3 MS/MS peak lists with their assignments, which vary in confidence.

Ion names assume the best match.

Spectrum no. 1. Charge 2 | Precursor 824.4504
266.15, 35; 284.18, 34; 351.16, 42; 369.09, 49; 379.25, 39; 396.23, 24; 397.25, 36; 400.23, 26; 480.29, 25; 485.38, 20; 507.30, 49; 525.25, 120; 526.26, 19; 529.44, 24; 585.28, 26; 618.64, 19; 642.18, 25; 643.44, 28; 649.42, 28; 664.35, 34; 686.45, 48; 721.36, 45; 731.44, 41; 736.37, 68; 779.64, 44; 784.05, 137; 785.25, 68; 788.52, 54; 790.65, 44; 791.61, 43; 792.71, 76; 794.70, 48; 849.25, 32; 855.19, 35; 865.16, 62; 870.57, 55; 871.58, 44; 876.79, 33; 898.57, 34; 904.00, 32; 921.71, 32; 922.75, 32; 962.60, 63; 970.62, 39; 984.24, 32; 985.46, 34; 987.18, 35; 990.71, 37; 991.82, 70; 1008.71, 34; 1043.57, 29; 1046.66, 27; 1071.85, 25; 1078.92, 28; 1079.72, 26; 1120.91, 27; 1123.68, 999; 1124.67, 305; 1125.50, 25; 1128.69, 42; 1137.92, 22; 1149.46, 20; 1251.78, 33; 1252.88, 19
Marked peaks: no assignments
Top hit: no peptide assigned

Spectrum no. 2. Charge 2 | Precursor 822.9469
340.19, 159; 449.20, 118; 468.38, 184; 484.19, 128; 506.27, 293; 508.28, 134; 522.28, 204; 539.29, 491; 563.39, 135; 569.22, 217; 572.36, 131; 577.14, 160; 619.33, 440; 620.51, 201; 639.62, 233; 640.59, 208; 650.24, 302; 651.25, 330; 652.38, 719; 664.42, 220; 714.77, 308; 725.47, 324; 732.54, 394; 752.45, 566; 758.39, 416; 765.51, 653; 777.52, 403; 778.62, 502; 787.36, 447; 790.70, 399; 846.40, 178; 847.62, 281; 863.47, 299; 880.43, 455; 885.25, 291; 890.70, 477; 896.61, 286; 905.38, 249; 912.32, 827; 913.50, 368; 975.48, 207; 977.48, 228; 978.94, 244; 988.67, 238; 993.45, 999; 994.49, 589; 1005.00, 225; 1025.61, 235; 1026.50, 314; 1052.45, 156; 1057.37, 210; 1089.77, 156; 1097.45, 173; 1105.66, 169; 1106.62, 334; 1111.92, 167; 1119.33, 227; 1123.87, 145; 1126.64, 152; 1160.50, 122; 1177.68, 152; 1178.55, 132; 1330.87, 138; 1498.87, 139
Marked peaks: 651.25 is y5, 752.45 is y6 +T, 880.43 is y7 +Q, 993.45 is y8 +L, 1106.62 is y9 +I, 1177.68 is y10 +A, 340.19 is b3 +(ac)-ALL, 468.38 is b4 +Q, 539.29 is b5 +A, 652.38 is b6 +I, 765.51 is b7 +L, 1498.87 is b13, 975.48 is y8-H2O, 977.48 is b9-NH3, 1105.66 is b10-H2O, 522.28 is y4 or b5-NH3, 1178.55 is y10 M+1
Top hit: (ac)-ALLQAILQTEDM(ox)LK - 0.85
Share of listed intensity explained: 32%

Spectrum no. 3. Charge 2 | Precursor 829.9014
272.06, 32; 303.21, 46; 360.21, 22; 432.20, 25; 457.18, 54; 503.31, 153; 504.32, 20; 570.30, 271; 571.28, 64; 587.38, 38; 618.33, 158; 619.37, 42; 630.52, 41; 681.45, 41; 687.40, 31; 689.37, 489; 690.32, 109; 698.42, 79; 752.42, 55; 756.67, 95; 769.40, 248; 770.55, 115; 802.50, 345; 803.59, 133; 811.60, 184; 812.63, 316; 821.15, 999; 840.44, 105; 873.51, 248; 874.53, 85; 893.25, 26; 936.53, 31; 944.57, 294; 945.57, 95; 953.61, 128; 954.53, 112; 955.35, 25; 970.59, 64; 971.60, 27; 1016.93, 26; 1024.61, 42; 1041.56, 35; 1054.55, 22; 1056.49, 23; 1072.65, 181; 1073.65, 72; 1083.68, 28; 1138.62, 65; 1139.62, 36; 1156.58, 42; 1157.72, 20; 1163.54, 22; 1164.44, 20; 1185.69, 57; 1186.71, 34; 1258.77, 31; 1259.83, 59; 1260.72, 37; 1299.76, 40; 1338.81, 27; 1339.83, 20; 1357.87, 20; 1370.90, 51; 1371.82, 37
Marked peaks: no assignments
Top hit: no reliable match

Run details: Proteins were cut into peptides with trypsin. Note that the instrument was LTQ Orbitrap Velos. Fragment tolerance: 0.5 m/z.